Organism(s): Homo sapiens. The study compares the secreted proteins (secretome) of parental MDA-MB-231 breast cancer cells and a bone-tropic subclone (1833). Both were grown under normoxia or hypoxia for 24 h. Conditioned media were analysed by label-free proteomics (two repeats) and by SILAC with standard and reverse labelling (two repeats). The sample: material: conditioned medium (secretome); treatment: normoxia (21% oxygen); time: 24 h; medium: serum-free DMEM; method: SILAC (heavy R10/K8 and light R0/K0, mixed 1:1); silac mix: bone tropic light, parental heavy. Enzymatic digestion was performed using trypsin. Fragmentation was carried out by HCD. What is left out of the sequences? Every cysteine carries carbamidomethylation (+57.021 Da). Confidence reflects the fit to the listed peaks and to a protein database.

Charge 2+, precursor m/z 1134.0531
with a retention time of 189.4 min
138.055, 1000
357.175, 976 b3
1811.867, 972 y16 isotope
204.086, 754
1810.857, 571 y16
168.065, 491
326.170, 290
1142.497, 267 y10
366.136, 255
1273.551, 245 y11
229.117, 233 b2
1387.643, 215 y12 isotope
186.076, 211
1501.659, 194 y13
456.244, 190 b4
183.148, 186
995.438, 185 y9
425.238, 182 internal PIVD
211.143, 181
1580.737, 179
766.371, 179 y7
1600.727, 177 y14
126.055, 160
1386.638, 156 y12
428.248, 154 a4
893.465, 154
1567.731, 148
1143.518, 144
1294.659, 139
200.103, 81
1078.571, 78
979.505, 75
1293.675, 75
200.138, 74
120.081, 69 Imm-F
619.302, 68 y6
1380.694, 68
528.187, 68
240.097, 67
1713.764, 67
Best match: VEQVPIVDIMFNDFGEASQK via the M+1 peak
Confidence in the match: probable
Other candidates: none close
PTMs: none
Chemical formula: C101H156N24O33S
Monoisotopic mass: 2265.0987 Da
Intensity explained: 50%
Cleavages seen: 11 of 19
Protein: Collagen alpha-1(V) chain (COL5A1, P20908)
Location: 1807-1826
Taxon: Homo sapiens